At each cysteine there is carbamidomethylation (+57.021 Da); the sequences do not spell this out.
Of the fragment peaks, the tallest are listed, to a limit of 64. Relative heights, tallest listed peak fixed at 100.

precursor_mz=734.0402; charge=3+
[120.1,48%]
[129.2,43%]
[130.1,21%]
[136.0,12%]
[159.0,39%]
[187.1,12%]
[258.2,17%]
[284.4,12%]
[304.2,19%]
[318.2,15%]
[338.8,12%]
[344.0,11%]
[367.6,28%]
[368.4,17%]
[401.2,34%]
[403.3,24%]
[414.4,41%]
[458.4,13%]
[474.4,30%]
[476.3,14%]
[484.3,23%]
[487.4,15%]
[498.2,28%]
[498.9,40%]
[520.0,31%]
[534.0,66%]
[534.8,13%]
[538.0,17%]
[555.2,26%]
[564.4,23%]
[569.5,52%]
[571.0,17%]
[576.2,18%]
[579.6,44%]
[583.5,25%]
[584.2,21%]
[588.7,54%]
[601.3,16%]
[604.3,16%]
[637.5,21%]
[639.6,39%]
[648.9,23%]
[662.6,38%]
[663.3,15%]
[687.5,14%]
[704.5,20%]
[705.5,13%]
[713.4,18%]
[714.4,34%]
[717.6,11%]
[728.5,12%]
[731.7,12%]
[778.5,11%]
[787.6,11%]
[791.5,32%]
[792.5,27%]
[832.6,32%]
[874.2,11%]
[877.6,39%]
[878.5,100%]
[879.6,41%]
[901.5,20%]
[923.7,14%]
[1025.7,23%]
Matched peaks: 304.2 [y2]; 403.3 [y3]; 474.4 [y4]; 637.5 [y5]; 791.5 [y7]; 878.5 [y8]; 1025.7 [y9]; 476.3 [b4]; 704.5 [b6]; 832.6 [b7]; 538.0 [b9²⁺]; 588.7 [b10²⁺]; 258.2 [b2-H2O]; 458.4 [b4-H2O]; 687.5 [b6-NH3]; 728.5 [p-H2O³⁺]; 120.1 [Imm-F]; 136.0 [Imm-Y]; 879.6 [y8 13C]
Peptide: KFVTEVQQNTFSGPYAVER
Confidence: 0.99
Formula: C99H150N26O31
Calculated mass: 2199.0960 Da
Share of listed intensity explained: 33%
Bond coverage: 11 of 18
Measured neutral mass: 2199.099 Da
Order taken from the database: K1-T4, E5-V6, Q8-N9, G13-P14, E18-R19

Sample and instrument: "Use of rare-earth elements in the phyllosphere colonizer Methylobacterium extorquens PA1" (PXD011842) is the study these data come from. The sample originates from Methylorubrum extorquens PA1. Conditions of this sample: strain: PA1; material: bacterial cells. Enzymatic digestion was performed using trypsin. Recorded with HCD fragmentation (instrument: Orbitrap Fusion). Low-resolution MS/MS; allow 0.5 m/z on fragment masses.